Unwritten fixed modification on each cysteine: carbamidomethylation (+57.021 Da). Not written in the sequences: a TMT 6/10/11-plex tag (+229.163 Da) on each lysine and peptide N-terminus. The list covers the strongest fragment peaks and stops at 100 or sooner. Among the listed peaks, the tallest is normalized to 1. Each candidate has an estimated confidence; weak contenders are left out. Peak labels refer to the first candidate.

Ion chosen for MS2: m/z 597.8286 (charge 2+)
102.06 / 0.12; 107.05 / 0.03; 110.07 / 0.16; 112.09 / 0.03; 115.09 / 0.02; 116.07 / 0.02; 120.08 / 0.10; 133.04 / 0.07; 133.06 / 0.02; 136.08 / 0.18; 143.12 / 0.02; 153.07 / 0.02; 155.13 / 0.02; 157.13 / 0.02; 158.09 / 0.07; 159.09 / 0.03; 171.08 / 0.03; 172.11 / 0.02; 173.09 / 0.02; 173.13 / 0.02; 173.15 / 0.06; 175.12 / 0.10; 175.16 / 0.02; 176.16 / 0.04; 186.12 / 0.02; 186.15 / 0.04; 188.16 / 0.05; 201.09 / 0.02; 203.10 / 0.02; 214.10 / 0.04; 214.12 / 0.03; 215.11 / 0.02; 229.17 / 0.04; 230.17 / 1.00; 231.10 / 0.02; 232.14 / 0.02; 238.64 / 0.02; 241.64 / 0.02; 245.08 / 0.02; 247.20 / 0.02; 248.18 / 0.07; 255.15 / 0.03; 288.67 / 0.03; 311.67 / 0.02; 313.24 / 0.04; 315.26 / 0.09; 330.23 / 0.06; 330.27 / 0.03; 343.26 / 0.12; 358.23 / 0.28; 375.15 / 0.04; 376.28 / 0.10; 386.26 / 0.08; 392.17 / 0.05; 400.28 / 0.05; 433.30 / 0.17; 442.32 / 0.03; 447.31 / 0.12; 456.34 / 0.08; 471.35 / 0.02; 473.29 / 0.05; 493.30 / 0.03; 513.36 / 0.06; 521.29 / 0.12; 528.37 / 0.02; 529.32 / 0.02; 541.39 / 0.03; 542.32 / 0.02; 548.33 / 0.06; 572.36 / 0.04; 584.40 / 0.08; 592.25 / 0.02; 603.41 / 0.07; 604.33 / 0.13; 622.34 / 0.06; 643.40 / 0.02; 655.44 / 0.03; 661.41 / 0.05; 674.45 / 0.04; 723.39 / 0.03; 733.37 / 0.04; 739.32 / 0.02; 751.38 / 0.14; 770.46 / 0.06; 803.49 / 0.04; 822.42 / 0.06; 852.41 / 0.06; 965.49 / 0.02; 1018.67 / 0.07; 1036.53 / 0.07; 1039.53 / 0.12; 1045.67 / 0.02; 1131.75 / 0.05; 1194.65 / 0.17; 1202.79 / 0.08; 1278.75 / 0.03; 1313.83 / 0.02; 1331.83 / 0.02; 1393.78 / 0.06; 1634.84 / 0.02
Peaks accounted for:
- 175.12: y_1+
- 232.14: y_2+
- 392.17: y_3+
- 592.25: y_5+
- 739.32: y_6+
- 852.41: y_7+
- 343.26: b_1+
- 456.34: b_2+
- 603.41: b_3+
- 674.45: b_4+
- 803.49: b_5+
- 158.09: y_1-NH3+
- 215.11: y_2-NH3+
- 375.15: y_3-NH3+
- 315.26: a_1+
- 1194.65: p+
- 102.06: imm. E
- 112.09: imm. R-NH3
- 120.08: imm. F
- 133.04: imm. C(cam)
- 230.17: tag ion
Candidate sequences:
- ILFAECGR (strong)
Explained intensity: 37% | Organism: Homo sapiens

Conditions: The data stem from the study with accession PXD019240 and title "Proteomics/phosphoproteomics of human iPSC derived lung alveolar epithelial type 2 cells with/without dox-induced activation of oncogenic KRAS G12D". Derived from Homo sapiens. Sample conditions: strain: iPSC line with NKX2-1 GFP and SFTPC tdTomato reporters; material: iPSC-derived alveolar epithelial type 2 cells; genotype: doxycycline-inducible KRAS G12D in AAVS1; extract: whole proteome; tmt mix: doxycycline vs vehicle. Proteolysis: trypsin. Spectrometer: Q Exactive HF-X. These are deconvoluted peaks, so an ion of higher charge, the precursor included, can appear at its 1+ m/z.